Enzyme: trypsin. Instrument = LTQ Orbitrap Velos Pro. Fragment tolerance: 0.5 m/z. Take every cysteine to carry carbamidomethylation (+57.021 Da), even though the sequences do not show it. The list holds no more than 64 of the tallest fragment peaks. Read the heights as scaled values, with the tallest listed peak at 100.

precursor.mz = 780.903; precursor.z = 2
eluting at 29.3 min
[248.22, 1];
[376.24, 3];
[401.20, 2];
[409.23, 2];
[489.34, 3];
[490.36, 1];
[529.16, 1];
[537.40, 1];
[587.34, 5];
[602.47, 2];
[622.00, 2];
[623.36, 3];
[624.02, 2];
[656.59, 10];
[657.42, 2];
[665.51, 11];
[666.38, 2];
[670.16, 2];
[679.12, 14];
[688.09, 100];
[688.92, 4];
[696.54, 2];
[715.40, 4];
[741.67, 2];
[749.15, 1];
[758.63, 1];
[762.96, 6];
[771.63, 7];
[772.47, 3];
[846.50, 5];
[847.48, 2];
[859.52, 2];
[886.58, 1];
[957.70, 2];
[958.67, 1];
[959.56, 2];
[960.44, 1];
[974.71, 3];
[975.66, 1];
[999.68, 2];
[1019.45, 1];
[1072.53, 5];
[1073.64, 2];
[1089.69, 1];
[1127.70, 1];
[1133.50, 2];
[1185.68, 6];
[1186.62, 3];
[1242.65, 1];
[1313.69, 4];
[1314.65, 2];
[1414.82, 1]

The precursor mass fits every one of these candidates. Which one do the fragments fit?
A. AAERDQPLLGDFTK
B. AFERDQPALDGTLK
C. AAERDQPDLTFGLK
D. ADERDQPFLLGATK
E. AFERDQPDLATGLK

D fits best.

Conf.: 99%
Identified fragments:
248.22 y2
376.24 y4
489.34 y5
602.47 y6
846.50 y8
974.71 y9
623.36 y11++
688.09 y12++
587.34 b5
715.40 b6
1072.53 b9
1185.68 b10
1242.65 b11
1313.69 b12
679.12 y12-H2O++
490.36 y5 isotope
847.48 y8 isotope
975.66 y9 isotope
1073.64 b9 isotope
1186.62 b10 isotope
1314.65 b12 isotope